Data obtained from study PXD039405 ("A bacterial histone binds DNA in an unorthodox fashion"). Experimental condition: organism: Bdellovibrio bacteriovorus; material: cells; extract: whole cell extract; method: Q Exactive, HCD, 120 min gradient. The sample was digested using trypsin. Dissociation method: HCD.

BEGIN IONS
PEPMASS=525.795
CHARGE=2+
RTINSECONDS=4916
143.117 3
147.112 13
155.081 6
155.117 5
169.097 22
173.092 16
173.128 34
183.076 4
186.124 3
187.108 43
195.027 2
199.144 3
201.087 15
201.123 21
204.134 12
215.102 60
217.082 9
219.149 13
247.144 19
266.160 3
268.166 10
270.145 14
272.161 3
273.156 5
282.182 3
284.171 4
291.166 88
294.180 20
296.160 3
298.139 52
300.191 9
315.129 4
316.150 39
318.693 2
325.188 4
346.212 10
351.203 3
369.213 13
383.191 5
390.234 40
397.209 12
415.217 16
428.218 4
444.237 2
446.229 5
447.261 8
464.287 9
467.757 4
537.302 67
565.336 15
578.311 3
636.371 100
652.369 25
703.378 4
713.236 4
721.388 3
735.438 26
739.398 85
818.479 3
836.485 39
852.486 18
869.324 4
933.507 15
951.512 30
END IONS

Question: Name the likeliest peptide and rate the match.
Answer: VDTVVFVSGK - very strong

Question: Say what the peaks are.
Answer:
m/z 147.112: y1
m/z 204.134: y2
m/z 291.166: y3
m/z 390.234: y4
m/z 537.302: y5
m/z 636.371: y6
m/z 735.438: y7
m/z 836.485: y8
m/z 951.512: y9
m/z 215.102: b2
m/z 316.150: b3
m/z 415.217: b4
m/z 186.124: y2-18
m/z 273.156: y3-18
m/z 818.479: y8-18
m/z 933.507: y9-18
m/z 298.139: b3-18
m/z 397.209: b4-18
m/z 187.108: a2
m/z 173.128: int(TV-28)
m/z 199.144: int(VV)
m/z 201.123: int(TV)
m/z 217.082: int(DT)
m/z 219.149: int(VF-28)
m/z 247.144: int(VF)
m/z 282.182: int(TVV-18)
m/z 300.191: int(TVV)
m/z 346.212: int(VVF)
m/z 447.261: int(TVVF)
Further peaks fit a co-eluting peptide: EAISSTGIFK (2+, m/z 526.79): b2 201.087, y2 294.180, y4 464.287, y5 565.336, y6 652.369, y7 739.398, y8 852.486